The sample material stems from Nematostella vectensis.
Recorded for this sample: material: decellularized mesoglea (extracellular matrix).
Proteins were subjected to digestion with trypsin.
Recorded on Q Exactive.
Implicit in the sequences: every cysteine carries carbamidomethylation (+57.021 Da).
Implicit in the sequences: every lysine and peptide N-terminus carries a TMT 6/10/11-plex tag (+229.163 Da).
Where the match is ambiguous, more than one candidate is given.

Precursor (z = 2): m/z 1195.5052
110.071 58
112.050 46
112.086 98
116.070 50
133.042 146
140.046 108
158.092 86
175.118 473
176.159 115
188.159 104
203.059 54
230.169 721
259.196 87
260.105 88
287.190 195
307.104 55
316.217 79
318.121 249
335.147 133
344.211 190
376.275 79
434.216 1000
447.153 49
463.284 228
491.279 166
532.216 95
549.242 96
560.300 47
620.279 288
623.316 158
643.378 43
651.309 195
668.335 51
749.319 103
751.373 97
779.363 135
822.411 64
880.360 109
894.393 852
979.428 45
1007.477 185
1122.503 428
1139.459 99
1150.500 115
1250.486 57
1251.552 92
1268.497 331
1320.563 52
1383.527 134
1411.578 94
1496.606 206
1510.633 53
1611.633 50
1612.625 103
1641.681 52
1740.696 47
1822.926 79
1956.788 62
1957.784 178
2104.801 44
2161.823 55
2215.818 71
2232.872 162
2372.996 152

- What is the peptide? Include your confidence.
  GGFCQDIDECVMEADVCR - almost certain

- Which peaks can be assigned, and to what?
  y3 = 434.216; b6 = 894.393; intact tag = 230.169; y1 = 175.118; b8 = 1122.503; y10 = 1268.497; y5 = 620.279; y2-NH3 = 318.121; a3 = 463.284; y12 = 1496.606; b4 = 651.309; b1 = 287.190; b2 = 344.211; b7 = 1007.477; b3 = 491.279; a4 = 623.316; Imm-C(cam) = 133.042; b5 = 779.363; y11 = 1383.527; y2 = 335.147; y7 = 880.360; y6 = 749.319; y9 = 1139.459; Imm-R-NH3 = 112.086; a5 = 751.373; y4 = 549.242; y4-NH3 = 532.216; b10 = 1411.578; b9 = 1251.552; CV internal = 260.105; a1 = 259.196; y1-NH3 = 158.092; a2 = 316.217; b15 = 1956.788; y10-H2O = 1250.486; b11 = 1510.633; b12 = 1641.681; y13 = 1611.633; MEAD internal = 447.153; y8 = 979.428